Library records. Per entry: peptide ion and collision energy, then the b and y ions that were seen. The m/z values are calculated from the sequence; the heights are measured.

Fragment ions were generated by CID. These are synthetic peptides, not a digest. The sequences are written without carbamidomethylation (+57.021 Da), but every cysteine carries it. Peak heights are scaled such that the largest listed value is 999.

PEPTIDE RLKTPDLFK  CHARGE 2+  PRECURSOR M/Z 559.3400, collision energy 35
1) 261.650,40 [y4(2+)]
2) 270.192,30 [b2]
3) 294.181,200 [y2]
4) 298.698,50 [b5(2+)]
5) 356.211,40 [b6(2+)]
6) 398.287,130 [b3]
7) 407.265,609 [y3]
8) 412.753,100 [b7(2+)]
9) 424.747,80 [y7(2+)]
10) 481.289,110 [y8(2+)]
11) 486.287,200 [b8(2+)]
12) 499.335,80 [b4]
13) 522.292,30 [y4]
14) 596.388,10 [b5]
15) 619.345,120 [y5]
16) 711.415,999 [b6]
17) 720.393,40 [y6]
18) 824.499,390 [b7]
19) 848.488,30 [y7]
20) 961.572,60 [y8]
21) 971.567,490 [b8]

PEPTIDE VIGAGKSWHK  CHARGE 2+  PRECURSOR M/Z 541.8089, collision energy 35
1) 213.160,133 [b2]
2) 270.181,67 [b3]
3) 284.172,44 [y2]
4) 341.218,44 [b4]
5) 371.703,67 [y6(2+)]
6) 398.240,44 [b5]
7) 407.222,44 [y7(2+)]
8) 435.733,999 [y8(2+)]
9) 468.756,244 [b9(2+)]
10) 470.251,67 [y3]
11) 492.275,444 [y9(2+)]
12) 526.335,89 [b6]
13) 557.283,111 [y4]
14) 685.378,22 [y5]
15) 742.399,222 [y6]
16) 799.446,67 [b8]
17) 813.437,44 [y7]
18) 870.458,755 [y8]
19) 936.505,333 [b9]

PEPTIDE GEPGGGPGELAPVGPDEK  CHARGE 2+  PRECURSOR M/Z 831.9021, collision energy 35
1) 276.155,10 [y2]
2) 455.188,20 [b6]
3) 545.257,50 [y5]
4) 661.833,10 [y14(2+)]
5) 738.305,10 [b9]
6) 738.870,999 [y16(2+)]
7) 741.378,190 [y7]
8) 812.415,50 [y8]
9) 851.389,30 [b10]
10) 922.427,120 [b11]
11) 925.499,30 [y9]
12) 1118.548,40 [b13]
13) 1208.616,40 [y12]
14) 1387.649,20 [b16]

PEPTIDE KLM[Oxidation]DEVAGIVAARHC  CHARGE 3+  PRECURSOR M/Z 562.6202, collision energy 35
1) 179.048,200 [y1]
2) 195.114,10 [b3(2+)]
3) 242.186,20 [b2]
4) 272.126,40 [y4(2+)]
5) 307.645,120 [y5(2+)]
6) 316.107,80 [y2]
7) 317.149,30 [b5(2+)]
8) 357.179,430 [y6(2+)]
9) 366.683,10 [b6(2+)]
10) 389.222,20 [b3]
11) 402.202,30 [b7(2+)]
12) 413.721,220 [y7(2+)]
13) 430.713,60 [b8(2+)]
14) 442.232,110 [y8(2+)]
15) 472.209,130 [y3]
16) 477.751,80 [y9(2+)]
17) 487.255,250 [b9(2+)]
18) 504.249,110 [b4]
19) 527.285,120 [y10(2+)]
20) 536.789,190 [b10(2+)]
21) 543.246,589 [y4]
22) 591.806,150 [y11(2+)]
23) 614.283,999 [y5]
24) 633.291,40 [b5]
25) 649.320,170 [y12(2+)]
26) 685.877,240 [b13(2+)]
27) 713.351,649 [y6]
28) 722.837,300 [y13(2+)]
29) 732.360,140 [b6]
30) 754.406,619 [b14(2+)]
31) 779.379,450 [y14(2+)]
32) 803.397,90 [b7]
33) 826.435,30 [y7]
34) 860.418,529 [b8]
35) 883.457,80 [y8]
36) 954.494,30 [y9]
37) 973.502,430 [b9]
38) 1072.571,40 [b10]

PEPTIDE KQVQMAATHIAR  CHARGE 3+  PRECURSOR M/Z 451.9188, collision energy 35
1) 175.119,80 [y1]
2) 246.156,180 [y2]
3) 248.653,270 [y4(2+)]
4) 257.161,30 [b2]
5) 299.177,220 [y5(2+)]
6) 308.168,20 [b5(2+)]
7) 334.696,150 [y6(2+)]
8) 343.686,50 [b6(2+)]
9) 356.229,70 [b3]
10) 359.240,460 [y3]
11) 370.214,110 [y7(2+)]
12) 379.205,30 [b7(2+)]
13) 429.729,150 [b8(2+)]
14) 435.734,160 [y8(2+)]
15) 484.288,140 [b4]
16) 496.299,460 [y4]
17) 498.258,200 [b9(2+)]
18) 499.764,100 [y9(2+)]
19) 549.298,669 [y10(2+)]
20) 554.800,60 [b10(2+)]
21) 590.319,50 [b11(2+)]
22) 597.347,350 [y5]
23) 613.327,999 [y11(2+)]
24) 615.328,130 [b5]
25) 668.384,330 [y6]
26) 686.365,100 [b6]
27) 739.421,180 [y7]
28) 757.403,100 [b7]
29) 858.450,70 [b8]
30) 870.461,160 [y8]
31) 998.520,60 [y9]

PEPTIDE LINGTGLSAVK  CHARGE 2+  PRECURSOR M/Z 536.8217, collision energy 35
1) 227.175,220 [b2]
2) 246.181,10 [y2]
3) 259.171,10 [y5(2+)]
4) 317.218,40 [y3]
5) 341.218,80 [b3]
6) 398.240,30 [b4]
7) 404.250,50 [y4]
8) 423.738,110 [y9(2+)]
9) 480.280,50 [y10(2+)]
10) 499.287,50 [b5]
11) 517.334,40 [y5]
12) 574.356,100 [y6]
13) 669.393,20 [b7]
14) 675.404,50 [y7]
15) 732.425,170 [y8]
16) 846.468,999 [y9]
17) 926.531,60 [b10]
18) 959.552,30 [y10]

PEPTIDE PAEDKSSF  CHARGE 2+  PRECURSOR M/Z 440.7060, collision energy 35
1) 166.086,260 [y1]
2) 169.097,350 [b2]
3) 234.626,20 [y4(2+)]
4) 253.118,150 [y2]
5) 271.134,20 [b5(2+)]
6) 292.140,10 [y5(2+)]
7) 298.140,140 [b3]
8) 314.650,20 [b6(2+)]
9) 340.150,80 [y3]
10) 358.167,210 [b7(2+)]
11) 392.180,20 [y7(2+)]
12) 413.167,230 [b4]
13) 468.245,100 [y4]
14) 541.262,150 [b5]
15) 583.272,280 [y5]
16) 628.294,80 [b6]
17) 712.315,999 [y6]
18) 715.326,130 [b7]
19) 783.352,609 [y7]